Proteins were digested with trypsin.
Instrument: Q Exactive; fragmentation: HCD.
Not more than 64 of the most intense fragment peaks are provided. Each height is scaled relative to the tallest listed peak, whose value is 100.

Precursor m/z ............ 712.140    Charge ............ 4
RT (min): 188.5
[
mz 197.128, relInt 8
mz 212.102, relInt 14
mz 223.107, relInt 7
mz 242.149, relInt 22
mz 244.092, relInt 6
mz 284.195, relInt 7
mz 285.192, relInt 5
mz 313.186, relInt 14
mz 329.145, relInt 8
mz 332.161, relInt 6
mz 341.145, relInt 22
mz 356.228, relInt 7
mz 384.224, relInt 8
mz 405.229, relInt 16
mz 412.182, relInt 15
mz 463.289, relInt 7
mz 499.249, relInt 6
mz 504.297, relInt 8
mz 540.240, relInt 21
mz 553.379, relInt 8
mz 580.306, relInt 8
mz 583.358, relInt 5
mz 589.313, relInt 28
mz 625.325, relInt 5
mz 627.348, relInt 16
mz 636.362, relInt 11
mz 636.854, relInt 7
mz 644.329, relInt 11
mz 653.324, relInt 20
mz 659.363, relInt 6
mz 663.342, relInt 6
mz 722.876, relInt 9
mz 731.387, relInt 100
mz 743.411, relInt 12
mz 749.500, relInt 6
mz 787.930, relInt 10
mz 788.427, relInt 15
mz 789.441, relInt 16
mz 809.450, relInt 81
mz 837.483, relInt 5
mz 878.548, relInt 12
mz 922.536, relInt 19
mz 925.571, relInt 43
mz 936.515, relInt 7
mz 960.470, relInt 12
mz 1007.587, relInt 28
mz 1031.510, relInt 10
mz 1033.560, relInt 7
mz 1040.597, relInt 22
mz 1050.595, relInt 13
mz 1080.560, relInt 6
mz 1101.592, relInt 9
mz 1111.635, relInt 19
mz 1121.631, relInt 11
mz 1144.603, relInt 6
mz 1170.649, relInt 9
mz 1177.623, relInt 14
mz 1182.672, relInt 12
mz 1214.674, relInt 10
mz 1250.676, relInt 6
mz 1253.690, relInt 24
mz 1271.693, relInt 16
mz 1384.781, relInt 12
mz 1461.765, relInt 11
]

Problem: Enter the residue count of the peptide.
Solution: It has 25 residues.

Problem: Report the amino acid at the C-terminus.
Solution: K = lysine.

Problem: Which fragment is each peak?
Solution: 583.36 = y5 | 809.45 = y7 +PE | 405.23 = y7^2 | 922.54 = y8 +L | 1050.60 = y9 +Q | 1121.63 = y10 +A | 1250.68 = y11 +E | 1461.77 = y13 +PN | 731.39 = y13^2 | 787.93 = y14^2 +I | 284.20 = b3 +GLL | 553.38 = b5 +LR | 749.50 = b7 +PV | 878.55 = b8 +E | 1007.59 = b9 +E | 504.30 = b9^2 | 1170.65 = b10 +Y | 1271.69 = b11 +T | 1384.78 = b12 +I | 1033.56 = y9-NH3 | 722.88 = y13-NH3^2 | 1253.69 = b11-H2O | 627.35 = b11-H2O^2 | 789.44 = b14-H2O^2 | 197.13 = internal PV | 212.10 = internal PN | 244.09 = internal NE | 329.15 = internal EAQ | 341.15 = internal PNE | 412.18 = internal PNEA | 540.24 = internal PNEAQ | 653.32 = internal PNEAQL | 663.34 = internal PELSHV | 788.43 = y14^2 isotope

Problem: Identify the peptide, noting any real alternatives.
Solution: GLLLRPVEEYTIPNEAQLPELSHVK
Chance of being right: 99%
Probably co-isolated: GLAAADPAIAALIEK (2+), giving 242.15 = b3 | 313.19 = b4 | 384.22 = b5 | 499.25 = b6 | 925.57 = y9 | 1040.60 = y10 | 1111.64 = y11 | 1182.67 = y12